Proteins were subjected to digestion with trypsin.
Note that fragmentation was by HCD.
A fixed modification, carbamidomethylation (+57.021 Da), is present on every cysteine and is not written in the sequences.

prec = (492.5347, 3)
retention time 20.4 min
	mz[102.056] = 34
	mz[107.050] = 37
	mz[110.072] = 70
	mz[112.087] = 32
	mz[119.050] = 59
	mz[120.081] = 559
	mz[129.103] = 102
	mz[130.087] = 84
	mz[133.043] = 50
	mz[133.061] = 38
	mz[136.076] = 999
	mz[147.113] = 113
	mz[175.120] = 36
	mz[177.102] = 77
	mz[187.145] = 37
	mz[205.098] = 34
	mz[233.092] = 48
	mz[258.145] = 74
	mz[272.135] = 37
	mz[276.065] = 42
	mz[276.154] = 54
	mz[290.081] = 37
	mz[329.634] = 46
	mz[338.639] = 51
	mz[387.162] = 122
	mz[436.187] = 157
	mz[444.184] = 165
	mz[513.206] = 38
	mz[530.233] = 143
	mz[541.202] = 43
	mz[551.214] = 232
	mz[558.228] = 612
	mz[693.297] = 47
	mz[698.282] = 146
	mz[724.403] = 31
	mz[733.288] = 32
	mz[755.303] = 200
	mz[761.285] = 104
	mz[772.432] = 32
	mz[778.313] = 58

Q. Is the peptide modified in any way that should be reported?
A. No, there is none to report.

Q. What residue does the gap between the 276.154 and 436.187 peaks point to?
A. A gap of 160.033 fits cysteine (C) with carbamidomethylation, residue mass 160.031.

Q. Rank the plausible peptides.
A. RDDGNYGFDCEK
Confidence: 0.99

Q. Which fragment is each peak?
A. 102.06 -> imm E, 112.09 -> imm R-NH3, 120.08 -> imm F, 129.10 -> y(1)-H2O, 130.09 -> y(1)-NH3, 133.04 -> imm C(cam), 136.08 -> imm Y, 147.11 -> y(1), 177.10 -> int(GF-CO), 205.10 -> int(GF), 258.15 -> y(2)-H2O, 272.14 -> b(2), 276.07 -> int(DC), 276.15 -> y(2), 290.08 -> int(CE), 387.16 -> b(3), 436.19 -> y(3), 444.18 -> b(4), 530.23 -> a(5), 541.20 -> b(5)-NH3, 551.21 -> y(4), 558.23 -> b(5), 698.28 -> y(5), 755.30 -> y(6), 761.29 -> b(7)-NH3, 778.31 -> b(7)